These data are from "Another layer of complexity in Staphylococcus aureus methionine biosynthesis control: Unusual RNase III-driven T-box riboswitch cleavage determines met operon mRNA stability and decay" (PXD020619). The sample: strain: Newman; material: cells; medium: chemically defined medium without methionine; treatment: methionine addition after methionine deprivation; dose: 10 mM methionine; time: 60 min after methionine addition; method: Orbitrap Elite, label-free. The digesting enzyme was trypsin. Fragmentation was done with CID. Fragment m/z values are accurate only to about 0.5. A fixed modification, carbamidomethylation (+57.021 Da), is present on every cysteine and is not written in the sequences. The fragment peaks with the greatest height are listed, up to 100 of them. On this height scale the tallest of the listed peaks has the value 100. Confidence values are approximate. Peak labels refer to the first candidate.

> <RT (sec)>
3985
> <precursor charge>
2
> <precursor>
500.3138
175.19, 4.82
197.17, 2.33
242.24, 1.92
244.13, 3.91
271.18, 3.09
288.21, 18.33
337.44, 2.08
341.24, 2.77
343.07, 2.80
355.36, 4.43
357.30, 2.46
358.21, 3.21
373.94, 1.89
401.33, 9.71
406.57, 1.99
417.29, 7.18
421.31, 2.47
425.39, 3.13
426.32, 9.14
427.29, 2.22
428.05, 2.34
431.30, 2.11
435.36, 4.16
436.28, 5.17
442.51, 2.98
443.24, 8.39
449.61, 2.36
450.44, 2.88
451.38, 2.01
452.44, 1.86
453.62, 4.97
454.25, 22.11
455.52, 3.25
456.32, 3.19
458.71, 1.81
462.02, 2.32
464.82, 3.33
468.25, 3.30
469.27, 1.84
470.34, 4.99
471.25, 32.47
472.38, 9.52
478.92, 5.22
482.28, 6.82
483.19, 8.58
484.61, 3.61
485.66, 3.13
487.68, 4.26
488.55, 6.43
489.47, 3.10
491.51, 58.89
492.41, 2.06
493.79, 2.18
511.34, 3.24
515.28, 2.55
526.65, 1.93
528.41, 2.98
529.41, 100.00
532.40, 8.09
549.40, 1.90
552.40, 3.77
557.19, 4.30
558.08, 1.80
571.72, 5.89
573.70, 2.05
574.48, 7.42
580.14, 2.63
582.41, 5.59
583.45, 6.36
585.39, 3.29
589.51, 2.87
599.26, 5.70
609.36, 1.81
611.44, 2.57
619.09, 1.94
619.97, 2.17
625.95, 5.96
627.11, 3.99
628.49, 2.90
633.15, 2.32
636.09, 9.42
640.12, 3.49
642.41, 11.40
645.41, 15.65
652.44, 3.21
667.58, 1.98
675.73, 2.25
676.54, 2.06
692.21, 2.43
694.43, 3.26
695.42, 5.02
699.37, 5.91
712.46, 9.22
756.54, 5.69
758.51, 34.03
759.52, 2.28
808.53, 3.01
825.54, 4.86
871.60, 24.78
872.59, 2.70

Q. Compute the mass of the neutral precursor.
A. By the relation M = (m/z − 1.00728) × 2, M is 998.613 Da.

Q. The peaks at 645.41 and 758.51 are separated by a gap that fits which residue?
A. The residue matching the gap of 113.10 is leucine or isoleucine (L/I), residue mass 113.08.

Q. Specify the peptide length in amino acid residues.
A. 8 residues long.

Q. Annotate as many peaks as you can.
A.
- y1, 175.19
- y2, 288.21
- y3, 417.29
- y4, 532.40
- y5, 645.41
- y6, 758.51
- y7, 871.60
- b2, 242.24
- b3, 355.36
- b5, 583.45
- b6, 712.46
- b7, 825.54
- y2-NH3, 271.18
- y4-NH3, 515.28
- b4-H2O, 450.44
- b6-H2O, 694.43
- b6-NH3, 695.42
- b7-NH3, 808.53
- parent-H2O²⁺, 491.51
- y6 isotope, 759.52
- y7 isotope, 872.59

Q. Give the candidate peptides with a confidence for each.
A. KLLLDELR - secure, 99%